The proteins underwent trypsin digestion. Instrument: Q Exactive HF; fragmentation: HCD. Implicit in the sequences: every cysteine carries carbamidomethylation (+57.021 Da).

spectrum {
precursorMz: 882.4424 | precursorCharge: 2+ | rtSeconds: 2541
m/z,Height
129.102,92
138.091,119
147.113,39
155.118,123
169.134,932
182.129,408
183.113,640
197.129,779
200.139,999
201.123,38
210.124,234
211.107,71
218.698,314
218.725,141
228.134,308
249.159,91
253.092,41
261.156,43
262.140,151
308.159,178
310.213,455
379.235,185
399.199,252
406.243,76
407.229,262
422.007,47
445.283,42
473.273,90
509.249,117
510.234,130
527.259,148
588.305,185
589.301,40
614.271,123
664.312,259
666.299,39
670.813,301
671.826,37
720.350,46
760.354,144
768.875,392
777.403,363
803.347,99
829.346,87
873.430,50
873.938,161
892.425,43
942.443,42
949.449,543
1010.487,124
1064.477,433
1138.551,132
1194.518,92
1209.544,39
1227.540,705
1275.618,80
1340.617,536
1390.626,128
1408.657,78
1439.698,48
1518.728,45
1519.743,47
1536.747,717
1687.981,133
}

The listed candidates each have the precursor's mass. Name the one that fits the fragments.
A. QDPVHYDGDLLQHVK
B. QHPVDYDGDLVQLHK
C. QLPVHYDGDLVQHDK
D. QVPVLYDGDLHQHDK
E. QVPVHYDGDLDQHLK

QVPVLYDGDLHQHDK, option D.

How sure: 99%
Identified fragments:
129.102 y1-H2O
147.113 y1
169.134 VP-CO internal
197.129 VP internal
200.139 a2
210.124 b2-H2O
211.107 b2-NH3
228.134 b2
253.092 HD internal
262.140 y2
308.159 b3-NH3
310.213 PVL internal
399.199 y3
406.243 b4-H2O
407.229 b4-NH3
473.273 PVLY internal
509.249 y4-H2O
510.234 y4-NH3
527.259 y4
588.305 PVLYD internal
614.271 y10²⁺
664.312 y5
670.813 y11²⁺
720.350 y12²⁺
760.354 y13-NH3²⁺
768.875 y13²⁺
777.403 y6
873.430 precursor-H2O²⁺
873.938 precursor-NH3²⁺
892.425 y7
949.449 y8
1064.477 y9
1209.544 y10-H2O
1227.540 y10
1340.617 y11
1439.698 y12
1518.728 y13-H2O
1519.743 y13-H2O M+1
1536.747 y13